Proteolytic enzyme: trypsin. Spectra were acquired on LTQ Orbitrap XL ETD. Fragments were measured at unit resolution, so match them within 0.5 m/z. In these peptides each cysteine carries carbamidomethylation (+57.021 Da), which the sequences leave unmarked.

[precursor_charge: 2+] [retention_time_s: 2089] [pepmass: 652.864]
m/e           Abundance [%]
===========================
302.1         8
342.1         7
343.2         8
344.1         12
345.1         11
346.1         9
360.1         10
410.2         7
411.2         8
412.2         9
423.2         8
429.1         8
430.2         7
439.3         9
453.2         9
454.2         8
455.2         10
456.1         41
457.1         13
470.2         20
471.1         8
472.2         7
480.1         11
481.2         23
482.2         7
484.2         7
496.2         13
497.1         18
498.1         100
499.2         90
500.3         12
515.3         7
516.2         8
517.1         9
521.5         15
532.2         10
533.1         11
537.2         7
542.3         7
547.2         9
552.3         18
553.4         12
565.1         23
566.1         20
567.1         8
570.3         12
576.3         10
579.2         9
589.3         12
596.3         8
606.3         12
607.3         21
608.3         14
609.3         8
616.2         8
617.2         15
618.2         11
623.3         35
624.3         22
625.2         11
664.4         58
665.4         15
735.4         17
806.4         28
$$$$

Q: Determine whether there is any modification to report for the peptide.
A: No, none to report.

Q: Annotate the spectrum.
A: y6+ = 664.4, b8-H2O+ = 623.3, y8+ = 806.4, b6-H2O+ = 481.2, y4+ = 470.2, b7-H2O+ = 552.3, y7+ = 735.4, y6+ iso1 = 665.4, b7+ = 570.3, y4-NH3+ or y9++ = 453.2, y4+ iso1 = 471.1, a7+ = 542.3, b6-H2O+ iso1 = 482.2

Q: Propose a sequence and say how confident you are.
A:
- GAIASVAAPPPPEK 0.99

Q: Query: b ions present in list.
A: b7.

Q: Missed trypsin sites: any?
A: Count: 0.

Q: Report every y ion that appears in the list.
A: y4, y6, y7 and y8.

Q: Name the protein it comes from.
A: Uncharacterized protein (TCDM_02894, V5DLL6), residues 16 to 29.